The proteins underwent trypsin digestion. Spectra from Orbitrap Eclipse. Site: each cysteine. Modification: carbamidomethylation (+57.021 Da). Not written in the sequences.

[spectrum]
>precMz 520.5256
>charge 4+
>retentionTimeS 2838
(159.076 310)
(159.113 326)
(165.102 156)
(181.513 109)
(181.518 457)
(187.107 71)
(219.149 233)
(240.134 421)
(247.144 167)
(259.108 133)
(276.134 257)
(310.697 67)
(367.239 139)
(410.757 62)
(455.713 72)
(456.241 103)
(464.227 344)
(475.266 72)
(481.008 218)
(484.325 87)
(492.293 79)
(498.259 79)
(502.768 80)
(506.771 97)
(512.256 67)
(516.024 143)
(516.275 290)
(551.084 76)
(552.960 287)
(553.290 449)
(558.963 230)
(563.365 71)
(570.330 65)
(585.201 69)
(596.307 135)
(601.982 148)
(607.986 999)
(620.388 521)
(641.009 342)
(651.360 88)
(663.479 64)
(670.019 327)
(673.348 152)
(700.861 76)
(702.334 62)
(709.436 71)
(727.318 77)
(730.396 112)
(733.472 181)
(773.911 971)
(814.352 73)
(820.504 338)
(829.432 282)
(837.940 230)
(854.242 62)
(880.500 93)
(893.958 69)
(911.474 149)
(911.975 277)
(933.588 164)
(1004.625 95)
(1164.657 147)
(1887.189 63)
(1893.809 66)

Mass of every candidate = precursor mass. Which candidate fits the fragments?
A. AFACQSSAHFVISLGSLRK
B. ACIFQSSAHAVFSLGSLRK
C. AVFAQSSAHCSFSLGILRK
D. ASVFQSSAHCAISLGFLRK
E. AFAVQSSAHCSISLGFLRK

Chosen: D (ASVFQSSAHCAISLGFLRK).

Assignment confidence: secure, 99%
Explained peaks:
563.365  y4
620.388  y5
310.697  y5²⁺
733.472  y6
367.239  y6²⁺
820.504  y7
410.757  y7²⁺
933.588  y8
1004.625  y9
1164.657  y10
651.360  y11²⁺
730.396  y13²⁺
773.911  y14²⁺
516.275  y14³⁺
837.940  y15²⁺
558.963  y15³⁺
911.474  y16²⁺
607.986  y16³⁺
456.241  y16⁴⁺
641.009  y17³⁺
481.008  y17⁴⁺
670.019  y18³⁺
502.768  y18⁴⁺
159.076  b2
829.432  y15-NH3²⁺
240.134  b3-H2O
516.024  parent-H2O⁴⁺
159.113  int(SV-CO)
187.107  int(SV)
219.149  int(VF-CO)
247.144  int(VF)
276.134  int(FQ)
911.975  y16²⁺ isotope